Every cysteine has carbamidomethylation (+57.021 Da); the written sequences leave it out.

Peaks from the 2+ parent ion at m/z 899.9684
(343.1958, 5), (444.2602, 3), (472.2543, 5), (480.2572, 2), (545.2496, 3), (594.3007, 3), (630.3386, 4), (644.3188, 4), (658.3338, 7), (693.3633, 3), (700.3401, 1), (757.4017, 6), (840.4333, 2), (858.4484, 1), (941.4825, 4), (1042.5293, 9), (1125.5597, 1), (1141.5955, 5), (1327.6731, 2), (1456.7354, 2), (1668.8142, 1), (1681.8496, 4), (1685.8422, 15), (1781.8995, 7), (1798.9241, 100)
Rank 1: IPNFWVTTFVNHPQV
P(correct): 99%
Also possible: n/a
Modifications: none; Formula: C87H123N21O21; Error: +1.1 ppm; Bond coverage: 11 of 14; Measured neutral mass: 1797.922 Da; Residues the ladder does not order: P2-F4, P13-Q14
Annotation:
ion	m/z
y3	343.1958
a4	444.2602
b4	472.2543
y4	480.2572
internal-PNFW	545.2496
y5	594.3007
a5	630.3386
internal-PNFWV	644.3188
b5	658.3338
y6	693.3633
b6	757.4017
y7	840.4333
b7	858.4484
y8	941.4825
y9	1042.5293
y10	1141.5955
y11	1327.6731
b12	1456.7354
y14-17	1668.8142
b14	1681.8496
y14	1685.8422
precursor	1798.9241

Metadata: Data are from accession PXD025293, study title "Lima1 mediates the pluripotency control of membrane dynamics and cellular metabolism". In terms of species, the sample is from Mus musculus. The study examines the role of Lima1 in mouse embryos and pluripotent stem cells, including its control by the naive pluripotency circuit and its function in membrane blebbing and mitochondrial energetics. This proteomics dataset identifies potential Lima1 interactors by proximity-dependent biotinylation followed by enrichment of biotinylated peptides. The sample: treatment: proximity-dependent biotinylation of Lima1 interactors; extract: anti-biotin antibody enrichment of biotinylated peptides. Enzyme used for proteolysis: trypsin. Mass spectrometer: timsTOF Pro. Note that fragments of known charge are reported as if singly charged.